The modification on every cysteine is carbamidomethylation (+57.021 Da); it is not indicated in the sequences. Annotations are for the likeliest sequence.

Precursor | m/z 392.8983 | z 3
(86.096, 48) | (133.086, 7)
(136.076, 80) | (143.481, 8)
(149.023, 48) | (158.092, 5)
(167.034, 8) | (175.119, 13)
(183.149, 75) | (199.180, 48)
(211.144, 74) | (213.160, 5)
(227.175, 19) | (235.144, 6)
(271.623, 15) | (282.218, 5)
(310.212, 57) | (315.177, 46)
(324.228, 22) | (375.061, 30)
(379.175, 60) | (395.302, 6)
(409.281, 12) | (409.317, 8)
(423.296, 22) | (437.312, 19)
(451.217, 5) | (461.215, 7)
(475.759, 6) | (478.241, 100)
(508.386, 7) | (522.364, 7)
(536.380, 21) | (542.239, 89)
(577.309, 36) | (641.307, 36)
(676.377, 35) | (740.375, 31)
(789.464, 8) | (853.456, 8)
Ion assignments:
86.096 → imm(L/I)
136.076 → imm(Y)
158.092 → y1-NH3
175.119 → y1
183.149 → int(LP-CO)
199.180 → a2
211.144 → int(LP)
213.160 → int(IV)
227.175 → b2
271.623 → y4 2+
310.212 → int(PIV)
315.177 → y3-CH4SO
324.228 → b3
379.175 → y3
409.281 → int(PIVV)
409.317 → a4
423.296 → int(LPIV)
437.312 → b4
475.759 → y8 2+
478.241 → y4-CH4SO
508.386 → a5
536.380 → b5
542.239 → y4
577.309 → y5-CH4SO
641.307 → y5
676.377 → y6-CH4SO
740.375 → y6
789.464 → y7-CH4SO
853.456 → y7
Candidate sequences:
1) LLPIVVYGM[+15.9949]R 0.99
PTMs: oxidation on M9 | Formula: C55H93N13O13S | Error: -0.5 ppm | Intensity explained: 88% | Bond coverage: 7 of 9 | Source protein: Condensin complex subunit 1 (dpy-28, Q9U2M1) | Precursor neutral mass: 1175.673 Da

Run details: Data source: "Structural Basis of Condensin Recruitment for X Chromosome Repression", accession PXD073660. The specimen is from Caenorhabditis elegans. Experimental condition: treatment: BS3 cross-linking; dose: 0.5 mM BS3; extract: in-gel trypsin digest of cross-linked bands. Proteins were subjected to digestion with trypsin. Data acquired on Orbitrap Ascend.